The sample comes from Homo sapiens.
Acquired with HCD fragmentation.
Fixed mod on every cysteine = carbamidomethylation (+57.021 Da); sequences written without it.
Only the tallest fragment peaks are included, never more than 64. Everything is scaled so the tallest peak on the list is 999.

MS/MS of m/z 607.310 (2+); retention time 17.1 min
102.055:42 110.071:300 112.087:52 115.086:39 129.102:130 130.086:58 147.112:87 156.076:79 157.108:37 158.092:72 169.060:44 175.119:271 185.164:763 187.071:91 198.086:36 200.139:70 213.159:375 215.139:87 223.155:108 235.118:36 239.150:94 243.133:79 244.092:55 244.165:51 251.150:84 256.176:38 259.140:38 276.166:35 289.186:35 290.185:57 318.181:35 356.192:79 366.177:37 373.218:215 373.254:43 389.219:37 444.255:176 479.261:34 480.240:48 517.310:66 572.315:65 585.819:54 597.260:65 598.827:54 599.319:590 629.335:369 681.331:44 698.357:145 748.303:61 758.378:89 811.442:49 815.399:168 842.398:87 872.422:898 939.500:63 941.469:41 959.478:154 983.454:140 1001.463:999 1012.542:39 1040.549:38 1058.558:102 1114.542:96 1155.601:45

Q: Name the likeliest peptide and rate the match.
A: VLQ[Deamidated]GGEGQAPTR
Assignment confidence: 99%

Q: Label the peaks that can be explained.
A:
mz,ion
102.055,E immonium
112.087,R-NH3 immonium
157.108,y1-H2O
158.092,y1-NH3
175.119,y1
185.164,a2
187.071,internal-Q[Deamidated]G
213.159,b2
215.139,internal-LQ[Deamidated]-CO
243.133,internal-LQ[Deamidated]
244.092,internal-Q[Deamidated]GG
259.140,y2-NH3
276.166,y2
356.192,y3-NH3
373.218,y3
444.255,y4
572.315,y5
629.335,y6
758.378,y7
815.399,y8
872.422,y9
983.454,y10-H2O
1001.463,y10
1114.542,y11

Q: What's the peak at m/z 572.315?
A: m/z 572.315 is assigned as y5, that is, the last 5 residues (QAPTR), charge 1+.

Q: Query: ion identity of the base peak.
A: That peak, m/z 1001.463, is y10: the last 10 residues (QGGEGQAPTR), charge 1+.

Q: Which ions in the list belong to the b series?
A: b2.